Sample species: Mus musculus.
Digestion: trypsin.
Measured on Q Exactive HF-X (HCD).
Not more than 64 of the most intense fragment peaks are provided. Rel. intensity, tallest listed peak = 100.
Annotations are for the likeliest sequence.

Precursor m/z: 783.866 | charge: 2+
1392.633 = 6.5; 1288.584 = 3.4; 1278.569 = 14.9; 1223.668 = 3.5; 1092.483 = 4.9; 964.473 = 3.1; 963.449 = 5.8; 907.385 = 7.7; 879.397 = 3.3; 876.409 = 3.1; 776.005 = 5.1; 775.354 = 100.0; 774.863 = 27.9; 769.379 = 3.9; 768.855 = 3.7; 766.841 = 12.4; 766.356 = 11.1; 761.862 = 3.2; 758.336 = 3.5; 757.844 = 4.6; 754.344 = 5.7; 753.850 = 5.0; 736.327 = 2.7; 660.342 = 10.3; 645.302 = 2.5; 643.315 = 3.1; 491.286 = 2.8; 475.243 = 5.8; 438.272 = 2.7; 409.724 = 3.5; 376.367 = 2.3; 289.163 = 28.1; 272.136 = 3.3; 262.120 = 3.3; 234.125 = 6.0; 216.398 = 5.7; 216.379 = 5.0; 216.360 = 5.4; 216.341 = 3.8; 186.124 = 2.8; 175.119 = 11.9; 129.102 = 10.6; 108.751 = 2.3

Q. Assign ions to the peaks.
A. 175.119 y(1); 289.163 y(2); 660.342 y(5); 876.409 y(7); 963.449 y(8); 1092.483 y(9); 262.120 b(2); 475.243 b(4); 907.385 b(8); 1278.569 b(11); 1392.633 b(12); 272.136 y(2)-NH3; 643.315 y(5)-NH3; 1288.584 y(11)-NH3; 234.125 a(2); 879.397 a(8); 774.863 prec-H2O++; 775.354 prec-NH3++

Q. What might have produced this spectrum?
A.
* NFGRESSENKENR: very high

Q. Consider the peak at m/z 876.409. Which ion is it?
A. The signal at m/z 876.409 is annotated y(7): the last 7 residues (SENKENR), charge 1+.

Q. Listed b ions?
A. b2, b4, b8, b11 and b12.